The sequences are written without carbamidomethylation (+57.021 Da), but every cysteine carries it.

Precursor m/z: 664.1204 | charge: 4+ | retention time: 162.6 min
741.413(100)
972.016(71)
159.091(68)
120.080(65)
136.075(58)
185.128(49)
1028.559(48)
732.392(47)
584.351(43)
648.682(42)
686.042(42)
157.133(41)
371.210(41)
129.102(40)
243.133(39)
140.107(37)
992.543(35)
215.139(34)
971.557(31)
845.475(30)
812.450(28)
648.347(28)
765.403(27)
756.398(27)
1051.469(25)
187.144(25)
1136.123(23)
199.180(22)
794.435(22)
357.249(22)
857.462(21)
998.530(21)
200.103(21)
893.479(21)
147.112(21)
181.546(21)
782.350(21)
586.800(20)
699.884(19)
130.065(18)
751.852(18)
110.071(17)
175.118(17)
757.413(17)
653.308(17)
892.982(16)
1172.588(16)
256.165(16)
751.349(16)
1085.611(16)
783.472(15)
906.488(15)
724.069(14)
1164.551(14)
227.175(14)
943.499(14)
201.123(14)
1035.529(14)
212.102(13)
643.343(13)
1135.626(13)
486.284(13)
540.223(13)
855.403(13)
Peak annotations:
175.118  y1
584.351  y5
906.488  y8
1035.529  y9
1172.588  y10
586.800  y10++
643.343  y11++
699.884  y12++
765.403  y13++
857.462  y14++
892.982  y15++
943.499  y16++
972.016  y17++
648.347  y17+++
1028.559  y18++
686.042  y18+++
1135.626  y20++
757.413  y20+++
185.128  b2
256.165  b3
756.398  y13-H2O++
157.133  a2
110.071  Imm-H
648.682  y17+++ isotope
893.479  y15++ isotope
1136.123  y20++ isotope
Leading candidate: IAAQTLLGTAK(+56.03)MLLHEGQHPAQLR
Assignment confidence: probable, 90%
Mods: propionylation on K11 | Chemical formula: C117H197N35O33S | Calculated mass: 2652.4534 Da | Mass error: -0.3 ppm | Matched intensity: 39% | Bonds covered: 16 of 23 | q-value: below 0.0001 | Organism: Homo sapiens | Residues the ladder does not order: I1-A2, T5-L6, G17-H19, P20-L23

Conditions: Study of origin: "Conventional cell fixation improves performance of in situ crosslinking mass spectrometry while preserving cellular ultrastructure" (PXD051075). Organisms in this study: Escherichia coli and Homo sapiens. The sample: strain: A549; material: cells; treatment: 4% formaldehyde fixation; dose: 1 mM labeling reagent; time: 30 min labeling; medium: Ham's F-12K with 10% FBS. Digestion enzyme: trypsin. The fragmentation method was HCD, and the measurements were made on Orbitrap Eclipse.